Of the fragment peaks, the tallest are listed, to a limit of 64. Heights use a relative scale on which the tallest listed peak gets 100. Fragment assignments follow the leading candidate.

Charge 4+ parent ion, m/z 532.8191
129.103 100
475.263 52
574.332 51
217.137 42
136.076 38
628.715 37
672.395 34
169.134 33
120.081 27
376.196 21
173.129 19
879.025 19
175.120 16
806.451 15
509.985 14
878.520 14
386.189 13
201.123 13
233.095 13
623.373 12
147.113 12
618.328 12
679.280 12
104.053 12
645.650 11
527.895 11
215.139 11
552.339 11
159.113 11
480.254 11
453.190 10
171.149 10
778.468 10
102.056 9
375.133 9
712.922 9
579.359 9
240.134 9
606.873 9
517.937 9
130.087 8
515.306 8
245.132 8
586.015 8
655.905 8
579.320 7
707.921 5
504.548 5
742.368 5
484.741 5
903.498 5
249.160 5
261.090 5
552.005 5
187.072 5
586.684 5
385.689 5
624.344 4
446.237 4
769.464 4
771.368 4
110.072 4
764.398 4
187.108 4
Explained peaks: y(1) = 175.120 | y(3) = 376.196 | y(4) = 475.263 | y(5) = 574.332 | y(9)(2+) = 515.306 | y(10)(2+) = 579.359 | y(12)(2+) = 707.921 | y(13)(3+) = 509.985 | y(15)(2+) = 878.520 | y(15)(3+) = 586.015 | y(16)(3+) = 628.715 | y(17)(3+) = 672.395 | y(17)(4+) = 504.548 | b(2) = 245.132 | b(14)(3+) = 552.005 | b(13)-17(2+) = 769.464 | a(2) = 217.137 | immonium E = 102.056 | immonium M = 104.053 | y(15)(2+) M+1 = 879.025
What it could be:
- IMKDILEKKVEKVVVSNR (0.99)
Modified residues: none | Elemental formula: C94H170N26O27S | Theoretical neutral mass: 2127.2449 Da | Error: +1.1 ppm | From protein: Heat shock protein HSP 90-alpha (HSP90AA1, P07900) | Protein positions: 574-591 | Organism: Homo sapiens

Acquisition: The origin of the sample is Homo sapiens. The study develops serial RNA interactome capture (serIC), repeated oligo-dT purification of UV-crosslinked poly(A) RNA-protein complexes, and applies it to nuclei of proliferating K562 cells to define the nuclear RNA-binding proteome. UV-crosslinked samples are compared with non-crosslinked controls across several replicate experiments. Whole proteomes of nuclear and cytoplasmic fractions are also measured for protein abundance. Sample conditions: strain: K562; material: cytoplasmic fraction; extract: total protein; method: nanoLC-MS/MS Q Exactive Plus, data-dependent; fraction: unfractionated. Digestion enzyme: trypsin. Note that fragmentation was by HCD.